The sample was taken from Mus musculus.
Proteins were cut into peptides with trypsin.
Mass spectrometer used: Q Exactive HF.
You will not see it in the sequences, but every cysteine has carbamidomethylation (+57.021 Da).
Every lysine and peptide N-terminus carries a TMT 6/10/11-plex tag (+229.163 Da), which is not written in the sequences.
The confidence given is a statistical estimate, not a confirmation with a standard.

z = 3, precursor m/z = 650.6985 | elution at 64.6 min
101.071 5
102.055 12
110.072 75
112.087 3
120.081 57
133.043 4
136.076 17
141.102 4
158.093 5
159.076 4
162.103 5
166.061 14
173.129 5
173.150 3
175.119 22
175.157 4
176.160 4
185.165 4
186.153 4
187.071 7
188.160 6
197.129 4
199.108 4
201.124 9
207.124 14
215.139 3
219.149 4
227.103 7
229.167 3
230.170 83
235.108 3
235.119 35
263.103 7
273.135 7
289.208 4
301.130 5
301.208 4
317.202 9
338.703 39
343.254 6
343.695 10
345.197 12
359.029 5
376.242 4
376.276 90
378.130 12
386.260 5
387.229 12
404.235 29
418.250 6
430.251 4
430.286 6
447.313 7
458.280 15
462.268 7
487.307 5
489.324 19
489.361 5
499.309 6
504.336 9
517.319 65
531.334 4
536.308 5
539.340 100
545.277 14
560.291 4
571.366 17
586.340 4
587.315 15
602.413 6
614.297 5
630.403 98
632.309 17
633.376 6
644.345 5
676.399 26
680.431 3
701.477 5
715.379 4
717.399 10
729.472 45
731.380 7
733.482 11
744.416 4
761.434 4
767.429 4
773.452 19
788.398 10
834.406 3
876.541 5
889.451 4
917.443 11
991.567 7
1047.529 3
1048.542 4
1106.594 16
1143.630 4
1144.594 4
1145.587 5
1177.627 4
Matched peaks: 110.072 (H immonium) | 120.081 (F immonium) | 136.076 (Y immonium) | 159.076 (internal DA-CO) | 173.129 (internal SI-CO) | 187.071 (internal DA) | 201.124 (internal SI) | 207.124 (internal PH-CO) | 230.170 (tag ion) | 235.108 (internal FD-CO) | 235.119 (internal PH) | 263.103 (internal FD) | 273.135 (internal HY-CO) | 289.208 (a1) | 301.130 (internal HY) | 317.202 (b1) | 338.703 (y3^2) | 376.242 (a2) | 376.276 (y1) | 378.130 (internal FDD) | 387.229 (y4^2) | 404.235 (b2) | 489.324 (a3) | 499.309 (b3-H2O) | 517.319 (b3) | 539.340 (y2) | 630.403 (b4) | 676.399 (y3) | 701.477 (a5) | 729.472 (b5) | 773.452 (y4) | 876.541 (b6) | 991.567 (b7) | 1106.594 (b8) | 1177.627 (b9)
Sequence: SSILVFDDAPHYK
Confidence: firm, 99%
Modified residues: only the fixed ones
Explained intensity: 69%
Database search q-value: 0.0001
Precursor neutral mass: 1949.074 Da
Order taken from the database: none